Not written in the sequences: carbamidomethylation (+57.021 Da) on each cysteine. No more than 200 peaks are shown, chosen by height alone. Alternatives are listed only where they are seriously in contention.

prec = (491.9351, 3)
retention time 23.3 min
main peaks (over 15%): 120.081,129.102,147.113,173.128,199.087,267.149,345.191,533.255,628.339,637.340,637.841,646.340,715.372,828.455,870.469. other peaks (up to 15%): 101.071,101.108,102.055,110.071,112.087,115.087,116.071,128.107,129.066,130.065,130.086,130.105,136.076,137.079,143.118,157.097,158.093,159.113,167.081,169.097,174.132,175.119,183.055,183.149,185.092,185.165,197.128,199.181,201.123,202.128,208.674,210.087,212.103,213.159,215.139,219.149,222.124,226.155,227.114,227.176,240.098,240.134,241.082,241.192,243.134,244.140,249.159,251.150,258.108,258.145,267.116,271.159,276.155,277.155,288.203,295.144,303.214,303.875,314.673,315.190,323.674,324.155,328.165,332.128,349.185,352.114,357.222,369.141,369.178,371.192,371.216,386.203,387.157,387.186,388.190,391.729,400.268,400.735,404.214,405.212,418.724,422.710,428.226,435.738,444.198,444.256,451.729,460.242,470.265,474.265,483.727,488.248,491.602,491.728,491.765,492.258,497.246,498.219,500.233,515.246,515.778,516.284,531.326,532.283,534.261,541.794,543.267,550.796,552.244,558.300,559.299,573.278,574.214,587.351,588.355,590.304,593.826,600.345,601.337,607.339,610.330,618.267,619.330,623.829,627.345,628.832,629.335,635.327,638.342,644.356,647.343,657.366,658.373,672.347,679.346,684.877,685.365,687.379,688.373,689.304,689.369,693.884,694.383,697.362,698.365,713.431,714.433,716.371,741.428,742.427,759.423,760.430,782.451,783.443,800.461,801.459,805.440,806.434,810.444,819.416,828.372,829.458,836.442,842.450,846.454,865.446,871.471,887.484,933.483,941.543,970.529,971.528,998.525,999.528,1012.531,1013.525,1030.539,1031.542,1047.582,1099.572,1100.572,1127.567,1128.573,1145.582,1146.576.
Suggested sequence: SLSRPSSLIEQEK - 0.99
Mods: none
Elemental formula: C62H108N18O23
Precursor mass error: -0.0 ppm
Backbone bonds with an ion: 12 of 12
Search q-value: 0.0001
From protein: A-kinase anchor protein 13 (AKAP13, Q12802)
Taxon: Homo sapiens
What each peak is:
- y1, 147.113
- y2, 276.155
- y3, 404.214
- y4, 533.255
- y5, 646.340
- y5^2, 323.674
- y6, 759.423
- y7, 846.454
- y8, 933.483
- y9, 1030.539
- y9^2, 515.778
- y10^2, 593.826
- y11^2, 637.340
- y12^2, 693.884
- b2, 201.123
- b4, 444.256
- b5^2, 271.159
- b6, 628.339
- b6^2, 314.673
- b7, 715.372
- b8, 828.455
- b9, 941.543
- y1-H2O, 129.102
- y1-NH3, 130.086
- y2-H2O, 258.145
- y3-H2O, 386.203
- y3-NH3, 387.186
- y4-H2O, 515.246
- y9-H2O, 1012.531
- y11-NH3^2, 628.832
- y12-H2O^2, 684.877
- y12-NH3^2, 685.365
- b6-H2O, 610.330
- b7-H2O, 697.362
- b7-H2O^2, 349.185
- b8-H2O, 810.444
- a2, 173.128
- a6, 600.345
- a7, 687.379
- a8, 800.461
- int. PS-CO, 157.097
- int. PS-H2O, 167.081
- int. PS, 185.092
- int. LI-CO, 199.181
- int. IE-CO, 215.139
- int. LI, 227.176
- int. EQ-H2O, 240.098
- int. IE, 243.134
- int. SR, 244.140
- int. EQ, 258.108
- int. LSR, 357.222
- int. IEQ, 371.192
- int. SRPS, 428.226
- int. IEQE, 500.233
- imm(Q), 101.071
- imm(K), 101.108
- imm(E), 102.055
- imm(R-NH3), 112.087
- y1-H2O M+1, 130.105
- a2 M+1, 174.132
- b2 M+1, 202.128
- y3-NH3 M+1, 388.190
- y9^2 M+1, 516.284
- y4 M+1, 534.261
- y11-NH3^2 M+1, 629.335
- y11^2 M+1, 637.841
- y11^2 M+2, 638.342
- y5 M+1, 647.343
- y12^2 M+1, 694.383
- b7-H2O M+1, 698.365
- b7 M+1, 716.371
- y6 M+1, 760.430
- a8 M+1, 801.459
- b8 M+1, 829.458
- y9 M+1, 1031.542

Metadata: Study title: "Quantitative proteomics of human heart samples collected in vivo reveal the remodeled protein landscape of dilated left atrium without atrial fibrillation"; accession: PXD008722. The sample derives from Homo sapiens. Recorded for this sample: material: right atrium biopsy; clinical group: mitral valve regurgitation; fraction: 6. Proteolysis was carried out with trypsin. Fragmentation was carried out by HCD, with Q Exactive as the instrument.